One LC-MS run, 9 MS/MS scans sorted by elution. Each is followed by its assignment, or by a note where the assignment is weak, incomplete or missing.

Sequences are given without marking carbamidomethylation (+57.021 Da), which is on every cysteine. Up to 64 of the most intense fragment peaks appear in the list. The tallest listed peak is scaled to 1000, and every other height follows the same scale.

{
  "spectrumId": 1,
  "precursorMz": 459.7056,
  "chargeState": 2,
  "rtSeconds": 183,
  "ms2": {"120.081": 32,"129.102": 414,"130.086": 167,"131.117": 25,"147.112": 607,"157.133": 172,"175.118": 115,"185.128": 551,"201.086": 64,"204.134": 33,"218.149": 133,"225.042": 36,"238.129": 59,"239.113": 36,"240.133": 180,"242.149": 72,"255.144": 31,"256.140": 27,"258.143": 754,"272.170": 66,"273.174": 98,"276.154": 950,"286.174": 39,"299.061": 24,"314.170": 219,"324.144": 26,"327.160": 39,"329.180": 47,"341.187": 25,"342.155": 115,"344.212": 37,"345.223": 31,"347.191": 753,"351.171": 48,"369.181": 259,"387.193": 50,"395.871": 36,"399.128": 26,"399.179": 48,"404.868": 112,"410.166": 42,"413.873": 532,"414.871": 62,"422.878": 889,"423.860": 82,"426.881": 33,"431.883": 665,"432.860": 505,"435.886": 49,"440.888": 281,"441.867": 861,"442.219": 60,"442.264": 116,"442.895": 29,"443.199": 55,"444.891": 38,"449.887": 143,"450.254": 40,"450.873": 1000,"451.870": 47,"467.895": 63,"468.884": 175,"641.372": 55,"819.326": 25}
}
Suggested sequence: VSM[+15.9949]HDEGK [75%]
Interpreted peaks:
147.112,y1
204.134,y2
819.326,y7
410.166,y7++
129.102,y1-H2O
130.086,y1-NH3

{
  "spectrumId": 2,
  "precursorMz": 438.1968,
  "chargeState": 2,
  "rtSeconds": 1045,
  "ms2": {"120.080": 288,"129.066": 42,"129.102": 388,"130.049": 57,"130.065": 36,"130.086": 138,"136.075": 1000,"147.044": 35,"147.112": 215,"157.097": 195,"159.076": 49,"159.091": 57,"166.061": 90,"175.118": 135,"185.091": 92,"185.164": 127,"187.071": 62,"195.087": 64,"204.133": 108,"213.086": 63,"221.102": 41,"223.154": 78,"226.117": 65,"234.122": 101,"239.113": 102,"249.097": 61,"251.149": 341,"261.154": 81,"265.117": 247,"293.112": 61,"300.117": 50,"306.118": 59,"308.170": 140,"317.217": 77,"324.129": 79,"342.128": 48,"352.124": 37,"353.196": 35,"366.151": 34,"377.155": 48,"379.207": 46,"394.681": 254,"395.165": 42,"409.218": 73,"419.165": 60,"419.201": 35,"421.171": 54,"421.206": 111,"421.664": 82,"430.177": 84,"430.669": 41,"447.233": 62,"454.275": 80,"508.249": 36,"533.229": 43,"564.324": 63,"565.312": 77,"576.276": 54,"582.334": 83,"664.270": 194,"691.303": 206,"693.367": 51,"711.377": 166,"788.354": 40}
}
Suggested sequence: SPDEWNK [99%]
Mods: none; Protein's organism: Mus musculus
Interpreted peaks:
147.112,y1
261.154,y2
447.233,y3
576.276,y4
691.303,y5
788.354,y6
394.681,y6++
185.091,b2
300.117,b3
129.102,y1-H2O
130.086,y1-NH3
157.097,a2
342.128,int PDE
159.091,imm. W

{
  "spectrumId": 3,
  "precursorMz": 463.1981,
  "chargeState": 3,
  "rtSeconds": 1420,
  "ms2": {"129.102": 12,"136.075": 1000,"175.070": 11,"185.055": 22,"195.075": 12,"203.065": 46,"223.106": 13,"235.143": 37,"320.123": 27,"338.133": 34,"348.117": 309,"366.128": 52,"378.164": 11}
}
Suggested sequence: EMANM[+15.9949]KEDFEK [35%] or EM[+15.9949]ANMKEDFEK [25%]
Too few site-determining ions to place the modification firmly.
Interpreted peaks (first sequence):
129.102,y1-H2O

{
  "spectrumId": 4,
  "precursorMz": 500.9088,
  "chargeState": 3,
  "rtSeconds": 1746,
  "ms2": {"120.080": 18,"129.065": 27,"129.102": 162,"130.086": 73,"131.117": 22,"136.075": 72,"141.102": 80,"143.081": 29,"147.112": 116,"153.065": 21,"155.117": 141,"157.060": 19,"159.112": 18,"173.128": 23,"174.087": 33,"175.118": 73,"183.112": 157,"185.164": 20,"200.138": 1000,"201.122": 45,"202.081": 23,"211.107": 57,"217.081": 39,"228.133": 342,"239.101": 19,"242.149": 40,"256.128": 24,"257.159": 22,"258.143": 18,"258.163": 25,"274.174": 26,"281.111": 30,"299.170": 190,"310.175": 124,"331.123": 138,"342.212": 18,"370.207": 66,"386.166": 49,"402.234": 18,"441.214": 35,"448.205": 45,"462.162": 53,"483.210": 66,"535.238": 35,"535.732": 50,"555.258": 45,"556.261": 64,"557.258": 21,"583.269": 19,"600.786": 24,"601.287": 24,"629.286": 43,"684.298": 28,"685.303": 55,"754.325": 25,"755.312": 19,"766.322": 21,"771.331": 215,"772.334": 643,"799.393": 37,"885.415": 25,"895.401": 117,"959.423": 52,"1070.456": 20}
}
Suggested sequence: NSVLQCGISHEEK [90%]
Mods: only the fixed ones; Protein's organism: Mus musculus
Interpreted peaks:
147.112,y1
629.286,y5
799.393,y7
959.423,y8
600.786,y10++
202.081,b2
129.102,y1-H2O
130.086,y1-NH3
258.143,y2-H2O
1070.456,y9-NH3
535.238,y9-H2O++
535.732,y9-NH3++
174.087,a2
601.287,y10++ isotope

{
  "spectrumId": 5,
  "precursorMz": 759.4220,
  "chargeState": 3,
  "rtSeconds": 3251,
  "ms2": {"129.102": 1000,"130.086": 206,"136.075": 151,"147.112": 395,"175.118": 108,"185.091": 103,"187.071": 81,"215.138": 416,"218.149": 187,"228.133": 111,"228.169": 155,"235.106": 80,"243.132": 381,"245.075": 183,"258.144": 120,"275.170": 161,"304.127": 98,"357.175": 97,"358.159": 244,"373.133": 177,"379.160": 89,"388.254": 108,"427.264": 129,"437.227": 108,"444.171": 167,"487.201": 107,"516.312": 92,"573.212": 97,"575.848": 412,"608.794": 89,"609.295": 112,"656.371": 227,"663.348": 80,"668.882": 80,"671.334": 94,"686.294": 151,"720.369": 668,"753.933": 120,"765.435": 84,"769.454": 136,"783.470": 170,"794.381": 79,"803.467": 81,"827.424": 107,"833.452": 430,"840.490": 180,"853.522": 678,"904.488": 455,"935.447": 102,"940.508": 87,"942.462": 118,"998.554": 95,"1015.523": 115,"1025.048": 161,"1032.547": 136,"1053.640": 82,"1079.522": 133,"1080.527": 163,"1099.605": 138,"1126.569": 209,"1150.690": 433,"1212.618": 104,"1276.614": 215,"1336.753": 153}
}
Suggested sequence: VKAENEVGIGEPSLPSRPVVAK [90%]
Mods: none; Protein's organism: Mus musculus
Interpreted peaks:
147.112,y1
218.149,y2
853.522,y8
427.264,y8++
1053.640,y10
1150.690,y11
575.848,y11++
1336.753,y13
668.882,y13++
753.933,y15++
803.467,y16++
1025.048,y20++
228.169,b2
671.334,b6
827.424,b8
940.508,b9
1126.569,b11
129.102,y1-H2O
130.086,y1-NH3
228.133,int GIG
357.175,int GIGE
373.133,int ENE
444.171,int AENE
Likely interfering peptide: IEDEQALGM[+15.9949]QLQK, charge 2, m/z 759.87; its peaks: b2 243.132, y2 275.170, b3 358.159, y3 388.254, b4 487.201, y4 516.312, y5 663.348, b6 686.294, y6 720.369, y7 833.452, y8 904.488, y9 1032.547, y11 1276.614

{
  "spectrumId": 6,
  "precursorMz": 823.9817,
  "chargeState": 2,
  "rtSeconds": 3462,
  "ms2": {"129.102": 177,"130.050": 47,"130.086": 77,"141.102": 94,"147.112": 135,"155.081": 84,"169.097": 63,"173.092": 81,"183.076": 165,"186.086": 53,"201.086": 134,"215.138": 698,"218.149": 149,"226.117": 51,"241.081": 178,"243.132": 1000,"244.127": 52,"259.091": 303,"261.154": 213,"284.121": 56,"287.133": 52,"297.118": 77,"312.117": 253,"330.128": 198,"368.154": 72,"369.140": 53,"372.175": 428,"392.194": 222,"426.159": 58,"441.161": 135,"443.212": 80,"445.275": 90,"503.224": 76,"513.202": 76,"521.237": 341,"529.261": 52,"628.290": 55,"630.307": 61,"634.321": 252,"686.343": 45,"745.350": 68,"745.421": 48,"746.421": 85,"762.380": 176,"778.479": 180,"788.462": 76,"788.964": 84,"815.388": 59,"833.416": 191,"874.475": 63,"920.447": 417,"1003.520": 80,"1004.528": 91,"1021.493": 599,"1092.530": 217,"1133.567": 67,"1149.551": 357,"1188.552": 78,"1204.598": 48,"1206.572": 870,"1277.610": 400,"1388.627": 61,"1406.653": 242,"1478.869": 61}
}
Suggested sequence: APPVFTQKPPPVGALK [90%]
Mods: none; Protein's organism: Mus musculus
Interpreted peaks:
147.112,y1
778.479,y8
1478.869,y14
788.462,y15++
169.097,b2
129.102,y1-H2O
130.086,y1-NH3
445.275,y9-NH3++
141.102,a2
788.964,y15++ isotope
Likely interfering peptide: LEEAGGATSAQIEMNK, charge 2, m/z 824.89; its peaks: b2 243.132, y2 261.154, b3 372.175, y3 392.194, b4 443.212, y4 521.237, b7 628.290, y5 634.321, y6 762.380, y7 833.416, y8 920.447, y9 1021.493, y10 1092.530, y11 1149.551, y12 1206.572, y13 1277.610, b14 1388.627, y14 1406.653

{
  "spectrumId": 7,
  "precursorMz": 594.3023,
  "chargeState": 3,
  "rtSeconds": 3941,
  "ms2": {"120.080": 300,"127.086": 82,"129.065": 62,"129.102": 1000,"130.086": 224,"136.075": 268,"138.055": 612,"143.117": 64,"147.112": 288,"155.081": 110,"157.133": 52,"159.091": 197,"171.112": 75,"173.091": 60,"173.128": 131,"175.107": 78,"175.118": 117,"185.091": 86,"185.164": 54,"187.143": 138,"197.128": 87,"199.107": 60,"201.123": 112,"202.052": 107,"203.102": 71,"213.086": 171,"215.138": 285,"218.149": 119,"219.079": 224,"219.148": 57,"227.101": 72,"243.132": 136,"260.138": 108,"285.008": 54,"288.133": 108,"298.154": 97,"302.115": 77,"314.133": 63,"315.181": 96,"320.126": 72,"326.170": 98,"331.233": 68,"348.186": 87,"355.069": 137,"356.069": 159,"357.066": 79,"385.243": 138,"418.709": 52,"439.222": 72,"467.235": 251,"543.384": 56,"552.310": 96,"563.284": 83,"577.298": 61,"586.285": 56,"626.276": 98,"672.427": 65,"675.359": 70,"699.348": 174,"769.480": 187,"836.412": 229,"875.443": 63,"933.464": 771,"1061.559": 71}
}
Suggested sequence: AM[+15.9949]TITWKPPLYDGGSK [99%]
Mods: oxidation on M2; Protein's organism: Mus musculus
Interpreted peaks:
147.112,y1
348.186,y4
626.276,y6
836.412,y8
418.709,y8++
933.464,y9
467.235,y9++
1061.559,y10
219.079,b2
320.126,b3
129.102,y1-H2O
130.086,y1-NH3
155.081,b2-CH4SO
302.115,b3-H2O
586.285,int PPLYD
136.075,imm. Y
159.091,imm. W
Likely interfering peptide: TTVHIM[+15.9949]PDTPEVILAK, charge 3, m/z 594.32; its peaks: b2 203.102, y2 218.149, y3 331.233, y5 543.384, b5 552.310, y6 672.427, b6 699.348, y7 769.480

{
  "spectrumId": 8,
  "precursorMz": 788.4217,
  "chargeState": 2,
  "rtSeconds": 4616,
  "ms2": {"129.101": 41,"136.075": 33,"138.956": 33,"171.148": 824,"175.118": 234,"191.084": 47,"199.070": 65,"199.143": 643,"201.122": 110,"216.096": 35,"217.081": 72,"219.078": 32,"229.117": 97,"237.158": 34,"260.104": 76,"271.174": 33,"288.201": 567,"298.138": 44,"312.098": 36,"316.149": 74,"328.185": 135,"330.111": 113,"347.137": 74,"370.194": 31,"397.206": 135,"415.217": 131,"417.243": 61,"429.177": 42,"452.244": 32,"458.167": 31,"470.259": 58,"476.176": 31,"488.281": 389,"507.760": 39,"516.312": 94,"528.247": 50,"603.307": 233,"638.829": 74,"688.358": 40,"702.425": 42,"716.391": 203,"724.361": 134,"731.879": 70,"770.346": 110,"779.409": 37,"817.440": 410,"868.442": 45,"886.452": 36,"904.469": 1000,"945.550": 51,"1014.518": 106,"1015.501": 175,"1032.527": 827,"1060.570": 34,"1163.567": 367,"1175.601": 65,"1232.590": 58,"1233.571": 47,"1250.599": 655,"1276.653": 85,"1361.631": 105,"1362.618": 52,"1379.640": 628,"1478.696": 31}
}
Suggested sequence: LSVTDDKDMVLALR [90%]
Mods: none; Protein's organism: Mus musculus
Interpreted peaks:
175.118,y1
288.201,y2
702.425,y6
945.550,y8
1060.570,y9
1175.601,y10
1276.653,y11
638.829,y11++
688.358,y12++
731.879,y13++
201.122,b2
271.174,y2-NH3
779.409,parent-H2O++
Likely interfering peptide: VVESMQSTLDAEIR, charge 2, m/z 789.39; its peaks: b2 199.143, b3 328.185, b4 415.217, y3 417.243, y4 488.281, y5 603.307, y6 716.391, y7 817.440, y8 904.469, y9 1032.527, y10 1163.567, y11 1250.599, y12 1379.640

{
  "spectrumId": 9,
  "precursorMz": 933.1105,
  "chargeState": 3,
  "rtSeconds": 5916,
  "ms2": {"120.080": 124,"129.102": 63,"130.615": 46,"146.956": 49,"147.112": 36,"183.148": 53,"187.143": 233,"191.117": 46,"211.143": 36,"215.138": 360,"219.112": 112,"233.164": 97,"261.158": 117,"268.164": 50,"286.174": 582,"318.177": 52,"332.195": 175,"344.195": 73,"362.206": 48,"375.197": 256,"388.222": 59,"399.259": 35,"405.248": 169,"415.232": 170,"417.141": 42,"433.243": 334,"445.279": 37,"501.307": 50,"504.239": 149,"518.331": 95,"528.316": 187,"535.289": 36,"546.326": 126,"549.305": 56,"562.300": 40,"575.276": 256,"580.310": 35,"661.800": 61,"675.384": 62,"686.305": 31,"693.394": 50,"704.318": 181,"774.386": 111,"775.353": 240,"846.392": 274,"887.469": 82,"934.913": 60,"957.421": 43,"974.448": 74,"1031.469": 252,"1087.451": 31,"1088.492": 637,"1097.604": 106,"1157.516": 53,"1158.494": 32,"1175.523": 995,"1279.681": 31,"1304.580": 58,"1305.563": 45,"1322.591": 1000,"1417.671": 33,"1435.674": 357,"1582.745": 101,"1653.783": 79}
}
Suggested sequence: DSMTISWHEPLSDGGSPILGYHIER [60%]
Interpreted peaks:
774.386,y6
887.469,y7
1097.604,y9
549.305,y9++
1087.451,b9
417.141,b4-H2O

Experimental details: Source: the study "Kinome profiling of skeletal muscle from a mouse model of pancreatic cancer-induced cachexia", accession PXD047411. Organism(s): Mus musculus. Recorded for this sample: strain: C57BL/6J; material: quadriceps muscle; extract: multiplexed kinase inhibitor bead enrichment. Proteolytic enzyme: trypsin. Instrument = Q Exactive HF; fragmentation = HCD.